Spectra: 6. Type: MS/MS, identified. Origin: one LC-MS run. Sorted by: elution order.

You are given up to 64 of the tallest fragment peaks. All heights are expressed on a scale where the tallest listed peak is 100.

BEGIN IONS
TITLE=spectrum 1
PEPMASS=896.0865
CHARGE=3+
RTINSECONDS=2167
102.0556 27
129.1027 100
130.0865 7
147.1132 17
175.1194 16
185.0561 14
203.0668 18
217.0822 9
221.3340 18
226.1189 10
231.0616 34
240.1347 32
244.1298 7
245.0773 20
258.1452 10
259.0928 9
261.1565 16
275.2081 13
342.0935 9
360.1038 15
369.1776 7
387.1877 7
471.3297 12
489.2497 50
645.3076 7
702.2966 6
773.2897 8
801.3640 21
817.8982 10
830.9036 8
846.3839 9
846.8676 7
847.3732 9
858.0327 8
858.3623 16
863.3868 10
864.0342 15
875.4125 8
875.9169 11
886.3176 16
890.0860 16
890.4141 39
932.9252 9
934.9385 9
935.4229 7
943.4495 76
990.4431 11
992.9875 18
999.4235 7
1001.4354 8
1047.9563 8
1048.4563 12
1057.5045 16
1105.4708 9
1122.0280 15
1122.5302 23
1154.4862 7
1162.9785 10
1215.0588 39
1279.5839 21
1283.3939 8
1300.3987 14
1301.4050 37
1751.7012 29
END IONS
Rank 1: KEGEEEVPEIQEKEEQEEGRER
Confidence in the match: 0.90
Chemical formula: C109H176N32O47
Precursor error: +0.4 ppm
Interpreted peaks: 943.4495 -> y15(2+) | 1215.0588 -> y20(2+) | 890.4141 -> precursor-NH3(3+) | 240.1347 -> b2-H2O | 102.0556 -> imm E | 1122.5302 -> b10-H2O | 1279.5839 -> y21(2+) | 801.3640 -> b7 | 992.9875 -> y16(2+) | 890.0860 -> precursor-H2O(3+) | 175.1194 -> y1 | 1057.5045 -> y17(2+) | 1122.0280 -> y18(2+) | 258.1452 -> b2 | 934.9385 -> y15-NH3(2+) | 369.1776 -> internal EKE-H2O | 645.3076 -> y10(2+) | 387.1877 -> internal EKE | 702.2966 -> b6

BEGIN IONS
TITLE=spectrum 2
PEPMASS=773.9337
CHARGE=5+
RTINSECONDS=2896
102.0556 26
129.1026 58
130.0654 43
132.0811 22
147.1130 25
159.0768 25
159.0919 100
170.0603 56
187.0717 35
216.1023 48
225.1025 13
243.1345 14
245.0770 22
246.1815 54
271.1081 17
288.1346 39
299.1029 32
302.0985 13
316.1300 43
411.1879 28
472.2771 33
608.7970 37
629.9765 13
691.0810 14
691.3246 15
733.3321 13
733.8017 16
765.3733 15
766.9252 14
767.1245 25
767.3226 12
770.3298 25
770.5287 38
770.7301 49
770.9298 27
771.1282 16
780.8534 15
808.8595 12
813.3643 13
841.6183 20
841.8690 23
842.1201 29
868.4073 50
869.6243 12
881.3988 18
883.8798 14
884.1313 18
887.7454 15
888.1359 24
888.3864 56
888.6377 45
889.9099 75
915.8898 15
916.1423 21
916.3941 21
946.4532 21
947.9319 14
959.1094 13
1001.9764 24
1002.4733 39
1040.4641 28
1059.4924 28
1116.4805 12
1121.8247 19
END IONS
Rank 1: WEGEDEDEDVKDNWDDDDDEKKEEAEVKPEVK with an M+1 precursor
Confidence in the match: 0.90
Chemical formula: C162H238N40O70
Interpreted peaks: 159.0919 -> imm W | 129.1026 -> y1-H2O | 246.1815 -> y2 | 770.7301 -> precursor-NH3(5+) iso2 | 316.1300 -> b2 | 1002.4733 -> y17(2+) iso1 | 288.1346 -> a2 | 770.5287 -> precursor-NH3(5+) iso1 | 472.2771 -> y4 | 1040.4641 -> y26(3+) | 1059.4924 -> y18(2+) | 770.9298 -> precursor-NH3(5+) iso3 | 102.0556 -> imm E | 770.3298 -> precursor-NH3(5+) | 147.1130 -> y1 | 1001.9764 -> y17(2+) | 1121.8247 -> y28(3+) | 887.7454 -> y22(3+) | 302.0985 -> internal GED | 959.1094 -> y24(3+) | 629.9765 -> y16(3+)

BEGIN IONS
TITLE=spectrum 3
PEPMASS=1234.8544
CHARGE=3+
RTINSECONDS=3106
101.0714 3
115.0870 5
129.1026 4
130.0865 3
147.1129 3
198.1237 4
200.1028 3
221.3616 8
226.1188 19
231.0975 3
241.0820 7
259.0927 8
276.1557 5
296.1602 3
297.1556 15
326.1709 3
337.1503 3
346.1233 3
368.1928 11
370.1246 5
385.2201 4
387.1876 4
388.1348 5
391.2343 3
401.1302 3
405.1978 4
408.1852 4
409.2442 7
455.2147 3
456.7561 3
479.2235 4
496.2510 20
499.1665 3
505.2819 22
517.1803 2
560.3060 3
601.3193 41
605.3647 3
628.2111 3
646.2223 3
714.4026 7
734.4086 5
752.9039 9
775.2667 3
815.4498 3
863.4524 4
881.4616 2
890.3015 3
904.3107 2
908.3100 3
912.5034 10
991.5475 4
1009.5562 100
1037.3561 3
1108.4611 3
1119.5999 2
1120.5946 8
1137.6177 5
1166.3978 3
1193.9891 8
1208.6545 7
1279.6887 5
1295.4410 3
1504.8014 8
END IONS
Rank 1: SDSEESGSEEEEEEEEEEQPQAAQPPTLPVEEK with an M+1 precursor
Confidence in the match: 0.90
Chemical formula: C150H229N37O72
Interpreted peaks: 1009.5562 -> y9 | 601.3193 -> y5 | 505.2819 -> y9(2+) | 496.2510 -> internal PQAAQ | 226.1188 -> internal QP | 297.1556 -> internal PQA | 368.1928 -> internal PQAA | 912.5034 -> y8 | 752.9039 -> y14(2+) | 1504.8014 -> y14 | 1120.5946 -> y10-NH3 | 259.0927 -> internal EE | 714.4026 -> y6 | 241.0820 -> internal EE-H2O | 1208.6545 -> y11 | 409.2442 -> internal PPTL | 388.1348 -> internal EEE | 1137.6177 -> y10 | 1279.6887 -> y12 | 370.1246 -> internal EEE-H2O | 276.1557 -> y2 | 387.1876 -> y3-H2O | 405.1978 -> y3 | 991.5475 -> y9-H2O | 129.1026 -> y1-H2O | 198.1237 -> internal QP-CO | 346.1233 -> internal SEE | 605.3647 -> internal PPTLPV | 815.4498 -> y7 | 326.1709 -> internal PVE | 455.2147 -> internal PVEE | 147.1129 -> y1 | 908.3100 -> b9 | 456.7561 -> y8(2+) | 1166.3978 -> b11 | 560.3060 -> y10-H2O(2+) | 401.1302 -> b4-H2O | 296.1602 -> internal PPT | 1295.4410 -> b12 | 1037.3561 -> b10 | 890.3015 -> b9-H2O | 200.1028 -> internal QA | 231.0975 -> internal EE-CO | 101.0714 -> imm Q | 130.0865 -> y1-NH3 | 517.1803 -> internal EEEE | 881.4616 -> y16(2+) | 1119.5999 -> y10-H2O

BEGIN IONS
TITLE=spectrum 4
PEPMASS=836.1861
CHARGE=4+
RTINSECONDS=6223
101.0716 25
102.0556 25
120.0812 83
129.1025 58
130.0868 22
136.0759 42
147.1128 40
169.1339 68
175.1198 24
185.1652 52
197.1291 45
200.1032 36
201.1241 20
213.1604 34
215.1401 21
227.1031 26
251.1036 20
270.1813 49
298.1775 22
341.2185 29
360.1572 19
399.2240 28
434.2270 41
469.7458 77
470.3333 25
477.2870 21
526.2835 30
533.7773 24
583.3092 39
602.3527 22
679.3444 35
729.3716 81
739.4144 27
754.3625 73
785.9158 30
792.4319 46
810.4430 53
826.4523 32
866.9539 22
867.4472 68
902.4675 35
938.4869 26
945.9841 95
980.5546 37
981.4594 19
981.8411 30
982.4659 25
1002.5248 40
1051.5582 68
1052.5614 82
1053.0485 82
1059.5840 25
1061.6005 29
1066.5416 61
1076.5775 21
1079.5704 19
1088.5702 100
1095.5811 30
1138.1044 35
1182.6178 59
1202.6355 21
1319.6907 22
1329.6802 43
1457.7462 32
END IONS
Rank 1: PVTTPEEIAQVATISANGDKEIGNIISDAMKK with an M+1 precursor
Confidence in the match: 0.90
Chemical formula: C143H242N38O51S
Interpreted peaks: 1088.5702 -> y21(2+) | 945.9841 -> y18(2+) | 1053.0485 -> y20(2+) | 754.3625 -> b7 | 169.1339 -> a2 | 867.4472 -> b8 | 1066.5416 -> b10 | 129.1025 -> y1-H2O | 270.1813 -> a3 | 792.4319 -> y7 | 197.1291 -> b2 | 147.1128 -> y1 | 1002.5248 -> y19(2+) | 200.1032 -> internal AQ | 679.3444 -> y6 | 902.4675 -> y17(2+) | 1138.1044 -> y22(2+) | 341.2185 -> internal NII | 399.2240 -> b4 | 227.1031 -> internal PE | 938.4869 -> b9 | 101.0716 -> imm Q | 102.0556 -> imm E | 130.0868 -> y1-NH3 | 866.9539 -> y16(2+) | 298.1775 -> b3 | 1319.6907 -> b13-H2O | 215.1401 -> internal TI | 1076.5775 -> y10 | 477.2870 -> y4 | 201.1241 -> internal VT | 1079.5704 -> y21-H2O(2+)

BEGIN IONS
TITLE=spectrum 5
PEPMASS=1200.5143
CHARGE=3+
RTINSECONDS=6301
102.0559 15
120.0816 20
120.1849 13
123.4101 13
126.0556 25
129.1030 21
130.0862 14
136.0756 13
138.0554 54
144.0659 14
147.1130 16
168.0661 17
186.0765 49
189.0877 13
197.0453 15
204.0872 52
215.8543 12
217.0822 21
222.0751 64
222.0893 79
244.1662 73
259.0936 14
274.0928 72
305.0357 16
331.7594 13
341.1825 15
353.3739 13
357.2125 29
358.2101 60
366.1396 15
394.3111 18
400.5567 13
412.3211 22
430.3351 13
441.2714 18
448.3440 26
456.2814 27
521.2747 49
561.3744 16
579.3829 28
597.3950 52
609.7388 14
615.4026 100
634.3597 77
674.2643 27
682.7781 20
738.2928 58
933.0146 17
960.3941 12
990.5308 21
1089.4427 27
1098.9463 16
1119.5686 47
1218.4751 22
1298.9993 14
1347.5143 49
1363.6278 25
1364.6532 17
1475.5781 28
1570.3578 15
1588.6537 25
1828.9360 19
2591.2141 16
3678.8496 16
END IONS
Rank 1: TGEEREEEEEEQISESESEDEENEIIYNPK
Confidence in the match: 0.90
Chemical formula: C146H223N37O69
Precursor error: +3.7 ppm
Interpreted peaks: 634.3597 -> y5 | 244.1662 -> y2 | 358.2101 -> y3 | 738.2928 -> b12(2+) | 521.2747 -> y4 | 1347.5143 -> b11 | 1119.5686 -> y9 | 1475.5781 -> b12 | 674.2643 -> b11(2+) | 1089.4427 -> b9 | 1588.6537 -> b13 | 1363.6278 -> y11 | 1218.4751 -> b10 | 129.1030 -> y1-H2O | 990.5308 -> y8 | 147.1130 -> y1 | 102.0559 -> imm E | 341.1825 -> y3-NH3 | 609.7388 -> b10(2+) | 130.0862 -> y1-NH3 | 136.0756 -> imm Y | 960.3941 -> b8

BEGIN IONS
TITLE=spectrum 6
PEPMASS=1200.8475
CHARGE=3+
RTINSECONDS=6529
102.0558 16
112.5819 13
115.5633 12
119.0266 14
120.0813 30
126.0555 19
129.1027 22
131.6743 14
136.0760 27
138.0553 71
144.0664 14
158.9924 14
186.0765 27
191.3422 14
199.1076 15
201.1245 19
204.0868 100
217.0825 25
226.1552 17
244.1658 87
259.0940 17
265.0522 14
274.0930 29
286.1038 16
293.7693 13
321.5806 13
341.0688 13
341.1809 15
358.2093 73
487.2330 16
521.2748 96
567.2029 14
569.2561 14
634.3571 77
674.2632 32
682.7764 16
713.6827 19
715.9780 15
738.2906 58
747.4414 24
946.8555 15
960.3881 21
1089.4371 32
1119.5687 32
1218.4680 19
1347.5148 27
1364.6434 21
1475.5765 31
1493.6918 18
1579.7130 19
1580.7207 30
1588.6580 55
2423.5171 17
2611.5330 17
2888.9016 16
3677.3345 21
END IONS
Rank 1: TGEEREEEEEEQISESESEDEENEIIYNPK with an M+1 precursor
Confidence in the match: 0.90
Chemical formula: C146H223N37O69
Interpreted peaks: 521.2748 -> y4 | 244.1658 -> y2 | 634.3571 -> y5 | 358.2093 -> y3 | 738.2906 -> b12(2+) | 1588.6580 -> b13 | 1089.4371 -> b9 | 674.2632 -> b11(2+) | 1119.5687 -> y9 | 1475.5765 -> b12 | 1580.7207 -> y13 iso1 | 1347.5148 -> b11 | 136.0760 -> imm Y | 217.0825 -> internal SE | 747.4414 -> y6 | 129.1027 -> y1-H2O | 960.3881 -> b8 | 1218.4680 -> b10 | 201.1245 -> internal IS | 1579.7130 -> y13 | 259.0940 -> internal EE | 226.1552 -> y2-H2O | 102.0558 -> imm E | 341.1809 -> y3-NH3

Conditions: The sample under study is from Homo sapiens. Sample conditions: material: bladder tissue; method: LC-MS/MS, Q Exactive HF. The enzyme used for digestion was trypsin. How were the ions fragmented? By HCD.